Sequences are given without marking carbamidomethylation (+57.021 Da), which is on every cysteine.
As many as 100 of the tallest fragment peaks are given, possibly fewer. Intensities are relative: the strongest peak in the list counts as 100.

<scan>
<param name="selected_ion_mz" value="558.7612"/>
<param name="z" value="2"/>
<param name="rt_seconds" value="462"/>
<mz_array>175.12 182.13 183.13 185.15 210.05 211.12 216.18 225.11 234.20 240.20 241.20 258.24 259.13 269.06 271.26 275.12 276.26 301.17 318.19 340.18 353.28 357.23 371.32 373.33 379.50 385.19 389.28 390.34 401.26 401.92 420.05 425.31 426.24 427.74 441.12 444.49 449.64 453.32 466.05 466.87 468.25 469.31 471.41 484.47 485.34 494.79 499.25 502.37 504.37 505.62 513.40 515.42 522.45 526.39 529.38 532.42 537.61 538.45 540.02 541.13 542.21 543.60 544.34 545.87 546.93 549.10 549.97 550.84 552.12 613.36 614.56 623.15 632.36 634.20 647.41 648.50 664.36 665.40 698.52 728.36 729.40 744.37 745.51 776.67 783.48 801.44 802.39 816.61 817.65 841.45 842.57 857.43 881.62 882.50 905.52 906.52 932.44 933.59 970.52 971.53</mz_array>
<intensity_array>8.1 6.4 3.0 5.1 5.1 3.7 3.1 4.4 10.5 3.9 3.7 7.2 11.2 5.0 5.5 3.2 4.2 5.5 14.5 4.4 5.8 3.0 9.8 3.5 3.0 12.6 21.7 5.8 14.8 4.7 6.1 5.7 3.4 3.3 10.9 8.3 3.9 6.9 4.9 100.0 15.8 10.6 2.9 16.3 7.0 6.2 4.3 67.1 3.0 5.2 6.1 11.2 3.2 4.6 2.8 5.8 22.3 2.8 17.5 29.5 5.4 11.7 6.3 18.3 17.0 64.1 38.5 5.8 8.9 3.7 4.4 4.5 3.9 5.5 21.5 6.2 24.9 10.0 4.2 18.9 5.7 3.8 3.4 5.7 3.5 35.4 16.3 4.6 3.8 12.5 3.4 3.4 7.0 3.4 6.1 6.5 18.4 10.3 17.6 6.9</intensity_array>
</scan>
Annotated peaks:
b2 185.15
y2-18 258.24
y2-17 259.13
y2 276.26
y3-18 371.32
y3 389.28
y3 isotope 390.34
y6^2 401.26
b4 453.32
y7^2 466.87
y8^2 502.37
y4 504.37
b5 613.36
y5 664.36
y5 isotope 665.40
b6 728.36
b6 isotope 729.40
y6-18 783.48
y6 801.44
y6 isotope 802.39
b7 841.45
b7 isotope 842.57
y7 932.44
y7 isotope 933.59
b8 970.52
b8 isotope 971.53
Ranked matches:
1. IAMHCDIEK | 99%
Modifications: only the fixed ones; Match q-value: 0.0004; Measured neutral mass: 1115.508 Da

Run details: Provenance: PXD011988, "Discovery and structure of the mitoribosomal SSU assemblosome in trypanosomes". Species: Trypanosoma brucei brucei TREU927. Sample conditions: strain: TREU927; material: affinity-purified mitoribosomal small subunit assembly intermediate. Enzyme: trypsin. Note that the instrument was LTQ Orbitrap Elite. Low-resolution MS/MS; allow 0.5 m/z on fragment masses.